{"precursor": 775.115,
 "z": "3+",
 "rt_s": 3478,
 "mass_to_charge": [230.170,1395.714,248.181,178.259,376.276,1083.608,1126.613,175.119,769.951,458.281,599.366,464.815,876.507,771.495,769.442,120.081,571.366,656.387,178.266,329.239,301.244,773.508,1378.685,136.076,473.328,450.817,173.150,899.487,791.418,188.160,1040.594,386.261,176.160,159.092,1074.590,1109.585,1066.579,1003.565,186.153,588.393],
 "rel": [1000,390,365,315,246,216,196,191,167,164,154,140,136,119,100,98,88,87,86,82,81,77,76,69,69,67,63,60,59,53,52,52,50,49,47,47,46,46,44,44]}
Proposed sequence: (tmt)-VELK(tmt)PGDNLNVNFHLR (prob. 99%)
Elemental formula: C99[13C]8H173N27[15N]2O28
Share of listed intensity explained: 59%
Bond coverage: 10 of 15
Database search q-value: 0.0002
Protein's organism: Cricetulus griseus
Neutral mass: 2322.323 Da
Fragment annotation: {"120.081": "imm F", "175.119": "y1", "230.170": "whole tag", "301.244": "a1", "329.239": "b1", "458.281": "b2", "464.815": "b4(2+)", "571.366": "b3", "599.366": "b7(2+)", "656.387": "b8(2+)", "769.442": "p-NH3(3+)", "769.951": "b10(2+)", "876.507": "b12(2+)", "899.487": "y7", "1109.585": "y9-NH3", "1126.613": "y9", "1378.685": "y12-NH3", "1395.714": "y12"}

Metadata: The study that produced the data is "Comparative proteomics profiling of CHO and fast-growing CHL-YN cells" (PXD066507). This one is from Cricetulus griseus. Recorded for this sample: tmt channels: CHO-K1-IgG cells, CHL-YN-IgG cells, lung tissue (triplicates); fraction: 12. The protease used was trypsin. Peptides were fragmented with HCD and the spectra were recorded on Orbitrap Fusion Lumos.